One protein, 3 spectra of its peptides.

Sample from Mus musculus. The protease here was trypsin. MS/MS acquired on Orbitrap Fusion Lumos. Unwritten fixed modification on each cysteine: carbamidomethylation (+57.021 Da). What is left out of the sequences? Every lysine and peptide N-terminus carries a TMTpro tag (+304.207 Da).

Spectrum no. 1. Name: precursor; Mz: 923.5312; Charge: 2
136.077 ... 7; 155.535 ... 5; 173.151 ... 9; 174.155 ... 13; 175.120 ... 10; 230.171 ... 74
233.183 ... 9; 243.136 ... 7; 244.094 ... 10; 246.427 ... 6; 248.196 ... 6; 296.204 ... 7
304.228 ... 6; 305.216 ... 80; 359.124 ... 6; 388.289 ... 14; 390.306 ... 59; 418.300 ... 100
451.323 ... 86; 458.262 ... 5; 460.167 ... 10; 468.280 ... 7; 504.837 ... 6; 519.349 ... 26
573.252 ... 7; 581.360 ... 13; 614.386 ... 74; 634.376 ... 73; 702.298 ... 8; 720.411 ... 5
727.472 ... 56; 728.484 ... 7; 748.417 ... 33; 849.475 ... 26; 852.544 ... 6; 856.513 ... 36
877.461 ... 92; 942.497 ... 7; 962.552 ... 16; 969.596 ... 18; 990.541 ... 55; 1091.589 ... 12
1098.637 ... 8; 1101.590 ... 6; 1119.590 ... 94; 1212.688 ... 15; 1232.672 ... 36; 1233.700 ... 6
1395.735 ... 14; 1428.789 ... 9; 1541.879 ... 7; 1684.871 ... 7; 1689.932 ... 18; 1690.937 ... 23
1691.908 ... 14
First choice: ITDNELELYK (99%)
Explained peaks: 418.300 is b1, 1119.590 is b7, 877.461 is b5, 451.323 is y1, 305.216 is cleaved tag, 614.386 is y2, 634.376 is b3, 390.306 is a1, 727.472 is y3, 990.541 is b6, 1232.672 is b8, 856.513 is y4, 748.417 is b4, 519.349 is b2, 969.596 is y5, 962.552 is a6, 1212.688 is y7, 1395.735 is b9, 1091.589 is a7, 460.167 is internal TDNE, 244.094 is internal NE, 1098.637 is y6, 243.136 is internal EL, 136.077 is imm(Y), 359.124 is internal DNE, 1101.590 is b7-H2O

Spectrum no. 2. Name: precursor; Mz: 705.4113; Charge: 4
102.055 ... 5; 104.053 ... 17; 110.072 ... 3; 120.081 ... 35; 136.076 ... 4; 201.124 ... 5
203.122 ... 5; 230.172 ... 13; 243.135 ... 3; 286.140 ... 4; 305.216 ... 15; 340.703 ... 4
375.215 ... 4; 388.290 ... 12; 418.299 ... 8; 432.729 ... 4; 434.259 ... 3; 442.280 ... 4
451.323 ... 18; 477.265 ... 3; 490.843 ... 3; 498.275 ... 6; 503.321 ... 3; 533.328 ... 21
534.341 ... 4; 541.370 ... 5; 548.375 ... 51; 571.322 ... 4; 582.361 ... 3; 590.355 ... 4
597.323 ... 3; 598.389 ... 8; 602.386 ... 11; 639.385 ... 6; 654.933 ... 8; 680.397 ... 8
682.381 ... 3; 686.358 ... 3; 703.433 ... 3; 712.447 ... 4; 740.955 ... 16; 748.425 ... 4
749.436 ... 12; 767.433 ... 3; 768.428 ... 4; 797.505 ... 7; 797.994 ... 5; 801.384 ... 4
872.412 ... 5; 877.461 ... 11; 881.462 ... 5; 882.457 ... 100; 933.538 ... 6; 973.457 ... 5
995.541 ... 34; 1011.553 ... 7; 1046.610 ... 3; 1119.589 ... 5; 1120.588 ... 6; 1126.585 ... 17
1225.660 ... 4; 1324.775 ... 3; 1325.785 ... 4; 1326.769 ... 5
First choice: IDFSDIMVLGDINTKPK (99%)
Explained peaks: 882.457 is b5, 548.375 is y2, 120.081 is imm(F), 995.541 is b6, 533.328 is b2, 451.323 is y1, 104.053 is imm(M), 1126.585 is b7, 740.955 is y8++, 305.216 is cleaved tag, 654.933 is y6++, 418.299 is b1, 680.397 is b3, 598.389 is y5++, 797.505 is y9++, 541.370 is y4++, 286.140 is internal LGD, 712.447 is y7++, 1225.660 is b8, 767.433 is b4, 490.843 is y3++
Probably co-isolated: TLNDELEIIEGMK/3 at m/z 705.06, with 582.361 is y2, 639.385 is y3, 748.425 is b4, 768.428 is y4, 877.461 is b5, 1119.589 is b7

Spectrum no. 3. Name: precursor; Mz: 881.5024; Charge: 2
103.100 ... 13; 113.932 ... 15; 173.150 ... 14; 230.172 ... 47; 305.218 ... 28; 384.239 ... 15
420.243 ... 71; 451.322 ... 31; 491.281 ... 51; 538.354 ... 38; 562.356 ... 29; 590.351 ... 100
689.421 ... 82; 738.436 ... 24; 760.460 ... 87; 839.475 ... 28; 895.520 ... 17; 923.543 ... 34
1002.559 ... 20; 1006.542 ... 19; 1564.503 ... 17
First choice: DAVVAYTAESK (99%)
Explained peaks: 590.351 is b3, 760.460 is b5, 689.421 is b4, 420.243 is b1, 491.281 is b2, 538.354 is y2, 451.322 is y1, 562.356 is a3, 305.218 is cleaved tag, 839.475 is y5, 738.436 is y4, 1002.559 is y6

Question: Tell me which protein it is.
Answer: Solute carrier family 12 member 2 (Slc12a2, P55012).

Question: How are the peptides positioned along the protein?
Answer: DAVVAYTAESK (263-273), IDFSDIMVLGDINTKPK (1074-1090), ITDNELELYK (1127-1136).

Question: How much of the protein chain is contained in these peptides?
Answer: 38 of 1205 residues covered (3%).